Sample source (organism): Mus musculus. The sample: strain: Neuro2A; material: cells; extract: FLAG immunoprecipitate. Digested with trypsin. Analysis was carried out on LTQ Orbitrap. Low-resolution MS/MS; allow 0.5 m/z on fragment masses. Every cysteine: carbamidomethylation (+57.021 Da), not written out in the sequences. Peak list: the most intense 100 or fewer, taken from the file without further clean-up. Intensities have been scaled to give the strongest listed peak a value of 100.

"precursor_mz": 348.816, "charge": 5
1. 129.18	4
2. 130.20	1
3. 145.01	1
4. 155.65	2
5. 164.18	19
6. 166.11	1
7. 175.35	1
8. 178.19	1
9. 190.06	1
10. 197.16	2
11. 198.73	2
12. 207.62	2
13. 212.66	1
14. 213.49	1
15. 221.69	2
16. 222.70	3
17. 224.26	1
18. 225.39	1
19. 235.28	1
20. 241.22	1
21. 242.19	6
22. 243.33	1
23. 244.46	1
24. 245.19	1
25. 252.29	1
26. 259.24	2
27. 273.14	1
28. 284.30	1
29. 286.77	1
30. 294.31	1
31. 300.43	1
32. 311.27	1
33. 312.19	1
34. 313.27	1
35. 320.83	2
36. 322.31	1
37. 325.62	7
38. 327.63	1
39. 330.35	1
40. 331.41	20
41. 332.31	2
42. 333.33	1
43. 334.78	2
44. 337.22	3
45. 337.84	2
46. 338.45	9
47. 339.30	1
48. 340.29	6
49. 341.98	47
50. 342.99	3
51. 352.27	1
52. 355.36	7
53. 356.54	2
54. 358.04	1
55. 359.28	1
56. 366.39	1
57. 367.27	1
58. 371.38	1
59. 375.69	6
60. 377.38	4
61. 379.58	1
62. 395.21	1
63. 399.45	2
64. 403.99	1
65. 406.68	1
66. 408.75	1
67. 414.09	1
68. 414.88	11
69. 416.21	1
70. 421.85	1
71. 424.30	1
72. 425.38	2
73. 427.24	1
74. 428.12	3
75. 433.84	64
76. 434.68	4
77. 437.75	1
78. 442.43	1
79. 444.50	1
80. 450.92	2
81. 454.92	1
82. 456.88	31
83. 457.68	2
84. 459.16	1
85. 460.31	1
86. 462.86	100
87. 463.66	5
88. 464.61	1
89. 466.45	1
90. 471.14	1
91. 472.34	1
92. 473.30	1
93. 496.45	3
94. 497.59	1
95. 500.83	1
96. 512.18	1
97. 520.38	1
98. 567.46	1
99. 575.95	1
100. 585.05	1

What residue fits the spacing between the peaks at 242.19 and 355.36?
Taking the difference yields 113.17, in agreement with leucine or isoleucine (L/I), residue mass 113.08.

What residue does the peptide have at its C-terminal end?
Lysine [K].

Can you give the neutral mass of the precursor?
The calculation (m/z − 1.00728) × 5 returns 1739.044 Da.

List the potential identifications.
KLISGIHPPPQKLPSK (confidence 99%)

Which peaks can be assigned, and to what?
ion	m/z
y3	331.41
y4++	222.70
y9++	496.45
y12+++	433.84
y13+++	462.86
b2	242.19
b3	355.36
y1-H2O	129.18
b3-NH3	338.45
b4-NH3	425.38
y11+++ or b8-H2O++	414.88
b3 isotope	356.54

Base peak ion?
m/z 462.86 represents y13+++, namely the last 13 residues (SGIHPPPQKLPSK), charge 3+.

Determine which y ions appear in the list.
y3, y4, y9, y12 and y13.

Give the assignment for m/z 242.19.
m/z 242.19 is assigned as b2, that is, the first 2 residues (KL), charge 1+.